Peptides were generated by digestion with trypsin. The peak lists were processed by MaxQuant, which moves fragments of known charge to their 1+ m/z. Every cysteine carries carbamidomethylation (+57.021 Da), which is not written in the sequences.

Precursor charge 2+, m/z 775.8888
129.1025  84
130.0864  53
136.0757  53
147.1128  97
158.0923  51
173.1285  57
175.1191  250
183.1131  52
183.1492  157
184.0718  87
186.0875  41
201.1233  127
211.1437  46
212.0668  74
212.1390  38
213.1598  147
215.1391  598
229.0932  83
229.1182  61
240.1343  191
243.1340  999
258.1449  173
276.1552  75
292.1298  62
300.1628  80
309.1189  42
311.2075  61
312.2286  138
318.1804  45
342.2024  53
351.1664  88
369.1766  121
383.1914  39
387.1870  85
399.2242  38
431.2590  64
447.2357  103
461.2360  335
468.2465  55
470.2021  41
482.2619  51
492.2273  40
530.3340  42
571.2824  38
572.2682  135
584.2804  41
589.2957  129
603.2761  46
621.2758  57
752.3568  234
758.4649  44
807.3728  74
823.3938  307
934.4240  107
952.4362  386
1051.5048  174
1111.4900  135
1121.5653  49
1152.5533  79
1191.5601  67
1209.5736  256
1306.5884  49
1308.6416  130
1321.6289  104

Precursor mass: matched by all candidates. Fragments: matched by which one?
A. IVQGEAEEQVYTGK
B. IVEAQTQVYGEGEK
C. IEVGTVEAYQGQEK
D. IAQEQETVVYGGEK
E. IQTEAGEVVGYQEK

Choose C, IEVGTVEAYQGQEK. Matched ions (b and y): 3 for A, 5 for B, 14 for C, 2 for D and 2 for E.

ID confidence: firm, 99%
Assigned peaks:
* 147.11 = y1
* 276.16 = y2
* 461.24 = y4
* 589.30 = y5
* 752.36 = y6
* 823.39 = y7
* 952.44 = y8
* 1051.50 = y9
* 1152.55 = y10
* 1209.57 = y11
* 1308.64 = y12
* 243.13 = b2
* 342.20 = b3
* 399.22 = b4
* 129.10 = y1-H2O
* 130.09 = y1-NH3
* 258.14 = y2-H2O
* 387.19 = y3-NH3
* 571.28 = y5-H2O
* 572.27 = y5-NH3
* 934.42 = y8-H2O
* 1191.56 = y11-H2O
* 482.26 = b5-H2O
* 215.14 = a2
* 158.09 = internal-QG-CO
* 173.13 = internal-TV-CO
* 183.11 = internal-TV-H2O
* 186.09 = internal-QG
* 201.12 = internal-TV
* 229.12 = internal-EV
* 292.13 = internal-YQ
* 136.08 = immonium Y